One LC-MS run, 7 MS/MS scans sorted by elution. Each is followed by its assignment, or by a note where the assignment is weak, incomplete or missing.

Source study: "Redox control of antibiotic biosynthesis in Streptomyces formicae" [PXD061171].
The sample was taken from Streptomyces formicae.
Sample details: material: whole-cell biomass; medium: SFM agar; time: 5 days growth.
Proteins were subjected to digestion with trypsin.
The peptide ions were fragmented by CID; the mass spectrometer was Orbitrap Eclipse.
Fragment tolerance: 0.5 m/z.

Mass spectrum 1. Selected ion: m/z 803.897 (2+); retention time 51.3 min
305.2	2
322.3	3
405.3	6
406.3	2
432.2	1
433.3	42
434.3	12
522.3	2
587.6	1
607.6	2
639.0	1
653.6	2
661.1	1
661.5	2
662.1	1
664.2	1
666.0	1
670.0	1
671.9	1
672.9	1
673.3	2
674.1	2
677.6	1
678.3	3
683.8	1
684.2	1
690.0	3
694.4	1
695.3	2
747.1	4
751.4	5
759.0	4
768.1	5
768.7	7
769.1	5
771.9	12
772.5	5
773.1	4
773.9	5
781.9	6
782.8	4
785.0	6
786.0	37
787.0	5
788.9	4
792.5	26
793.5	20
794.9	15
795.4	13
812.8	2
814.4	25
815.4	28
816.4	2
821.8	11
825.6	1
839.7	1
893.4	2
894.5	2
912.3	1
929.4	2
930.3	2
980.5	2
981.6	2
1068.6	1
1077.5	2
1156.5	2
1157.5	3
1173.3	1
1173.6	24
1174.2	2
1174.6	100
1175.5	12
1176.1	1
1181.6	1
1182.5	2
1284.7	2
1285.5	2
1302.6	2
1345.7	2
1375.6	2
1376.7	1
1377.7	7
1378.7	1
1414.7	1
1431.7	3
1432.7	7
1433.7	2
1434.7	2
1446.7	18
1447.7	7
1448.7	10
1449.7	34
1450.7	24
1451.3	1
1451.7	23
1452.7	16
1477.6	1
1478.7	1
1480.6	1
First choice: (tmtpro)-QPFDTSSNYSR with an M+1 precursor (98%)
Mods: a TMTpro tag on the N-terminus
Cleavages seen: 4 of 10
Neutral mass: 1605.779 Da (M+1 peak)
Order not fixed by the main ion series: P2-F3, T5-S10
Matched peaks:
y7+ 814.4
y8+ +D 929.4
y10+ +PF 1173.6
b1+ +(tmtpro)-Q 433.3
b4+ +PFD 792.5
b10+ 1431.7
y6-H2O+ 695.3
y10-NH3+ 1156.5
a1+ 405.3
b1+ M+1 434.3

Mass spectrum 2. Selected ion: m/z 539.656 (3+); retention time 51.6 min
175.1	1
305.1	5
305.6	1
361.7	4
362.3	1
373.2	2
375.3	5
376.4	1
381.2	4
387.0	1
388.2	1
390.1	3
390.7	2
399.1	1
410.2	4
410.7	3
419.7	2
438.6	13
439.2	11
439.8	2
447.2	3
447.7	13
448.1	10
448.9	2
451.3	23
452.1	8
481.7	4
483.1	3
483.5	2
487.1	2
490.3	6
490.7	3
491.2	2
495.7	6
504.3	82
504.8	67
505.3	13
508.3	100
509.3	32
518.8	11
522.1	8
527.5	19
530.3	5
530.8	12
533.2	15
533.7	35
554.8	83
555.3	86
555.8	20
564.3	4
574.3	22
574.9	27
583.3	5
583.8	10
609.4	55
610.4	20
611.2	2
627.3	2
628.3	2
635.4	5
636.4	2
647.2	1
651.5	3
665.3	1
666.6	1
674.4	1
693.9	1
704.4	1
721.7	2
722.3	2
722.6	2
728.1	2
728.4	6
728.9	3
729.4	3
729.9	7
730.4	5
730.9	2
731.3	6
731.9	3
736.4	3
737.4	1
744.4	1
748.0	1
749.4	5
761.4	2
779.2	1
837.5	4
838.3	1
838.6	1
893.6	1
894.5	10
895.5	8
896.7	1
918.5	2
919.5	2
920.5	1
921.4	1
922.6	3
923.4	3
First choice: (tmtpro)-SATATTGITGK(tmtpro) with an M+1 precursor (99%)
Mods: a TMTpro tag on the N-terminus and a TMTpro tag on K11
Cleavages seen: 8 of 10
Neutral mass: 1615.946 Da (M+1 peak)
Order not fixed by the main ion series: S1-T3
Matched peaks:
y1+ +K(tmtpro) 451.3
y2+ +G 508.3
y3+ +T 609.4
y4+ +I 722.3
b3+ +(tmtpro)-SAT 564.3
b4+ +A 635.4
b5+ +T 736.4
b6+ +T 837.5
b7+ +G 894.5
b7++ 447.7
b8++ +I 504.3
b9++ +T 555.3
b10++ +G 583.8
b7-H2O++ 438.6
b10-H2O++ 574.3
p-H2O+++ 533.7
y1+ M+1 452.1
y2+ M+1 509.3
y3+ M+1 610.4
b4+ M+1 636.4
b5+ M+1 737.4

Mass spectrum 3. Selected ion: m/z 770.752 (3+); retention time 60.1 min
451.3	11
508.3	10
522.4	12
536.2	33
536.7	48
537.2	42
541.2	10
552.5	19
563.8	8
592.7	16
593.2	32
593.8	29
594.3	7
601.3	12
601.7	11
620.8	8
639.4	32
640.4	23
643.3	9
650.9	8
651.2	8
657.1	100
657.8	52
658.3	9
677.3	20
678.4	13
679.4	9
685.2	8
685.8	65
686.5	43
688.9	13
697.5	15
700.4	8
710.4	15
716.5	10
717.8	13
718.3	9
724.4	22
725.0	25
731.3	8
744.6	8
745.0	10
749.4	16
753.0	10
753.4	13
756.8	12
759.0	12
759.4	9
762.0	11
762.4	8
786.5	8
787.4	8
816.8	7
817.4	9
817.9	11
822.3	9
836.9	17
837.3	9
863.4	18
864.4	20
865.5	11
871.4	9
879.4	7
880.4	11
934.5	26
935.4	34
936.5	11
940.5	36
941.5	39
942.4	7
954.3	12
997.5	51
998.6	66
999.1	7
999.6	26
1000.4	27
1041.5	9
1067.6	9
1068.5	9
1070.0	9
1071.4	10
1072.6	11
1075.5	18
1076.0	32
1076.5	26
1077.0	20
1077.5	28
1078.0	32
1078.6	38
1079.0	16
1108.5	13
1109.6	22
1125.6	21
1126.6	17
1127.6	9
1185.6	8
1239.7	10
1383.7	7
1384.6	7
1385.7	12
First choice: (tmtpro)-VTGDGEAHLQGPGFSTK(tmtpro) with an M+1 precursor (75%) / (tmtpro)-VTGDGEAHLQ(deam)GPGFSTK(tmtpro) (20%)
Neutral mass: 2309.234 Da (M+1 peak)
Matched peaks (top candidate):
y1+ +K(tmtpro) 451.3
y2+ +T 552.5
y3+ +S 639.4
y4+ +F 786.5
y6+ +PG 940.5
y7+ +G 997.5
y8+ +Q 1125.6
y13++ 816.8
b4+ 677.3
b6+ +GE 863.4
b7+ +A 934.5
b8+ +H 1071.4
b8++ 536.7
b9++ +L 593.2
b10++ +Q 657.1
b11++ +G 685.8
b13++ +PG 762.4
b15++ +FS 879.4
y8+ M+1 1126.6

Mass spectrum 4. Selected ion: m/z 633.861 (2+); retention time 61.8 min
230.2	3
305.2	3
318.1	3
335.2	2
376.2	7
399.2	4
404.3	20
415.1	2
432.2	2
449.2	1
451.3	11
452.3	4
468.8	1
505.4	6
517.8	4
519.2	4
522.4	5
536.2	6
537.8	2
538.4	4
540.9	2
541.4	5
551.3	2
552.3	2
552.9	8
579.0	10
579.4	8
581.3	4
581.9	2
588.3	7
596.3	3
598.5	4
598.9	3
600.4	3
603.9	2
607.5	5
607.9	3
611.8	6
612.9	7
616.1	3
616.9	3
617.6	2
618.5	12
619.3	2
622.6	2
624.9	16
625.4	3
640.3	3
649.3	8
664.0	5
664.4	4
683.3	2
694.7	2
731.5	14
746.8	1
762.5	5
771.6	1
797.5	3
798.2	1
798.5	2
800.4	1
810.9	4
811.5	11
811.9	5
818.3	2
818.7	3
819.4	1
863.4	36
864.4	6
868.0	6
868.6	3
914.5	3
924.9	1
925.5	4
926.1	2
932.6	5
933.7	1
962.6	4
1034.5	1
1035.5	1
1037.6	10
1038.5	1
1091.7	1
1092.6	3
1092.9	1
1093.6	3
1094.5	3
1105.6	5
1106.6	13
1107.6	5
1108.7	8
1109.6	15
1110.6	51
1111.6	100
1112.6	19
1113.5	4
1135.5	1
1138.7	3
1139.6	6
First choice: (tmtpro)-VTILSNC(cam)R (99%)
Mods: a TMTpro tag on the N-terminus and carbamidomethylation on C7
Cleavages seen: 7 of 7
Neutral mass: 1265.707 Da
Order not fixed by the main ion series: none
Matched peaks:
y2+ +C(cam)R 335.2
y3+ +N 449.2
y4+ +S 536.2
y5+ +L 649.3
y6+ +I 762.5
y7+ +T 863.4
b1+ +(tmtpro)-V 404.3
b2+ +T 505.4
b3+ +I 618.5
b4+ +L 731.5
b5+ +S 818.7
b6+ +N 932.6
b7+ +C(cam) 1092.6
y2-NH3+ 318.1
y4-NH3+ 519.2
b3-H2O+ 600.4
b6-H2O+ 914.5
a1+ 376.2
p-H2O++ 624.9
b3+ M+1 619.3
y7+ M+1 864.4
b6+ M+1 933.7

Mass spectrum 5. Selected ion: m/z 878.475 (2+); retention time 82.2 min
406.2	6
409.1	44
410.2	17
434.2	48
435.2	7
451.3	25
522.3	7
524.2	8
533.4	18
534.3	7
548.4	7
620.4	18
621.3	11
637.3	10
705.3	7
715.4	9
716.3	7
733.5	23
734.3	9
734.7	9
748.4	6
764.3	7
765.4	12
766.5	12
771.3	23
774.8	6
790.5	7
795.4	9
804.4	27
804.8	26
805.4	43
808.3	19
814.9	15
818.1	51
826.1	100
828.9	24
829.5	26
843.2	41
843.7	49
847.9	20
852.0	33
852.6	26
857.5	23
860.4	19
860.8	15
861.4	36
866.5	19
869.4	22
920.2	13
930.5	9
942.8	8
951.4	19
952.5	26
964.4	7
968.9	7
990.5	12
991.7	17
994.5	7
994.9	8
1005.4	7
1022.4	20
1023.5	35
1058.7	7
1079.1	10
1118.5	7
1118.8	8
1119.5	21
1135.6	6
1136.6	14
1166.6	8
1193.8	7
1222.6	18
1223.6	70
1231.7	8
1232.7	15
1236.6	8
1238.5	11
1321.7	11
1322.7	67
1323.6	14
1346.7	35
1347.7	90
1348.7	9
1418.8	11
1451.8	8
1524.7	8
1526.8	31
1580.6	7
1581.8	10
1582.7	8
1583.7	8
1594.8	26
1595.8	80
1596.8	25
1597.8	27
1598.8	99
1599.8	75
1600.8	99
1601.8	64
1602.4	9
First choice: (tmtpro)-EVSIAWQIDAYR with an M+1 precursor (85%) / (tmtpro)-EVSIAWQ(deam)IDAYR (5%)
Mods: a TMTpro tag on the N-terminus
Cleavages seen: 10 of 11
Neutral mass: 1754.935 Da (M+1 peak)
Order not fixed by the main ion series: A10-Y11
Matched peaks (top candidate):
y3+ +AYR 409.1
y4+ +D 524.2
y5+ +I 637.3
y6+ +Q 765.4
y7+ +W 951.4
y8+ +A 1022.4
y9+ +I 1135.6
y10+ +S 1222.6
y11+ +V 1321.7
b1+ +(tmtpro)-E 434.2
b2+ +V 533.4
b3+ +S 620.4
b4+ +I 733.5
b5+ +A 804.4
b6+ +W 990.5
b8+ +QI 1231.7
b9+ +D 1346.7
b11+ +AY 1580.6
y6-NH3+ 748.4
y8-NH3+ 1005.4
b4-H2O+ 715.4
a1+ 406.2
a4+ 705.3
y3+ M+1 410.2
b1+ M+1 435.2
b2+ M+1 534.3
b4+ M+1 734.3

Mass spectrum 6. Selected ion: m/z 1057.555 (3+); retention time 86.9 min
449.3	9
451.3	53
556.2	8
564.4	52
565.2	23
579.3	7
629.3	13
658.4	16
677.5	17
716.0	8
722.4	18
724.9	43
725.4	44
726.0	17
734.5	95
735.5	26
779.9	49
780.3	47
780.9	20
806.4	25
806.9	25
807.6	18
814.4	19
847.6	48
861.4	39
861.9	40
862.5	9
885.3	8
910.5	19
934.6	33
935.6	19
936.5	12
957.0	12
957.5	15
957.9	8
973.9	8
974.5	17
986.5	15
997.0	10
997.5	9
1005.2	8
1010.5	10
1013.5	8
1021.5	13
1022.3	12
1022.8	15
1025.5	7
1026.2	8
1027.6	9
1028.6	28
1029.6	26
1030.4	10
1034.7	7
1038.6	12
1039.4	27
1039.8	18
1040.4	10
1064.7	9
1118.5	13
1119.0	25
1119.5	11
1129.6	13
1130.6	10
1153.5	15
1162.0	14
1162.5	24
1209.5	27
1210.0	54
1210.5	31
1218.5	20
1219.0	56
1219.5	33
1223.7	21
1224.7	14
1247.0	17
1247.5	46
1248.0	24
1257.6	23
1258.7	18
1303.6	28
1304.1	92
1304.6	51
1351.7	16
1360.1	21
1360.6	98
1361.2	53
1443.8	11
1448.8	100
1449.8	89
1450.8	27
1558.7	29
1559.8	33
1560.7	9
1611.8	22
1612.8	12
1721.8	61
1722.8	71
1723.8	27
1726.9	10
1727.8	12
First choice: (tmtpro)-HTDGVTITQWDYPQC(cam)ESLGLLK(tmtpro) with an M+1 precursor (98%)
Mods: a TMTpro tag on the N-terminus, carbamidomethylation on C15 and a TMTpro tag on K22
Cleavages seen: 16 of 21
Neutral mass: 3169.643 Da (M+1 peak)
Order not fixed by the main ion series: H1-D3, G4-V5, T6-I7, C15-E16
Matched peaks:
y1+ +K(tmtpro) 451.3
y2+ +L 564.4
y3+ +L 677.5
y4+ +G 734.5
y5+ +L 847.6
y6+ +S 934.6
y8+ +C(cam)E 1223.7
y9+ +Q 1351.7
y10+ +P 1448.8
y10++ 724.9
y11++ +Y 806.9
y12+ +D 1726.9
y13++ +W 957.5
b3+ +(tmtpro)-HTD 658.4
b5+ +GV 814.4
b7+ +TI 1028.6
b8+ +T 1129.6
b9+ +Q 1257.6
b9++ 629.3
b10+ +W 1443.8
b10++ 722.4
b11+ +D 1558.7
b11++ 779.9
b12+ +Y 1721.8
b12++ 861.9
b14++ +PQ 974.5
b16++ +C(cam)E 1118.5
b17++ +S 1162.5
b18++ +L 1219.0
b19++ +G 1247.5
b20++ +L 1304.1
b21++ +L 1360.6
y10-H2O++ 716.0
b7-H2O+ 1010.5
b18-H2O++ 1209.5
y2+ M+1 565.2
y4+ M+1 735.5
y6+ M+1 935.6
b8+ M+1 1130.6
y8+ M+1 1224.7
b9+ M+1 1258.7
y10+ M+1 1449.8
b11+ M+1 1559.8
b12+ M+1 1722.8
y12+ M+1 1727.8

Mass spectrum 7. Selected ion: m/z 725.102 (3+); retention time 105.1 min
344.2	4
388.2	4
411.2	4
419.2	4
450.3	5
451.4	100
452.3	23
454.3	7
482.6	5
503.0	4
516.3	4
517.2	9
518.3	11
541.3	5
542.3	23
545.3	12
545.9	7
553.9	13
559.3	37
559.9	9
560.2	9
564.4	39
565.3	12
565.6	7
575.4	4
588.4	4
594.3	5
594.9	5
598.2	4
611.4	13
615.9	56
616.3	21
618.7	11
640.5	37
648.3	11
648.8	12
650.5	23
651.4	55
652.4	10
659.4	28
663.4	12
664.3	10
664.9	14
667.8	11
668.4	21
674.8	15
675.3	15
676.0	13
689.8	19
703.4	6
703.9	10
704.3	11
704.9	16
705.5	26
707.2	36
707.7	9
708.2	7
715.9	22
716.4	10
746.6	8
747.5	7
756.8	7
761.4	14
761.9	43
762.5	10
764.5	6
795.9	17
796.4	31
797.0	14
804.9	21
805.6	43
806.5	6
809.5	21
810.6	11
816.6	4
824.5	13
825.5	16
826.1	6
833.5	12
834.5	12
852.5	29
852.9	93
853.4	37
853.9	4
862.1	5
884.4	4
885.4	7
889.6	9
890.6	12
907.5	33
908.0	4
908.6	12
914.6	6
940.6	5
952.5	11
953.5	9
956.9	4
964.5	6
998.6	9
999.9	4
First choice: (tmtpro)-FQSGEVPVFLLSLK(tmtpro) with an M+1 precursor (98%)
Mods: a TMTpro tag on the N-terminus and a TMTpro tag on K14
Cleavages seen: 7 of 13
Neutral mass: 2172.284 Da (M+1 peak)
Order not fixed by the main ion series: F1-E5, P7-F9
Matched peaks:
y1+ +K(tmtpro) 451.4
y2+ +L 564.4
y3+ +S 651.4
y4+ +L 764.5
y8++ 611.4
b5+ 853.4
b6+ +V 952.5
b9++ +PVF 648.3
b10++ +L 704.9
b11++ +L 761.9
b12++ +S 804.9
y4-H2O+ 746.6
a5+ 825.5
y2+ M+1 565.3
y3+ M+1 652.4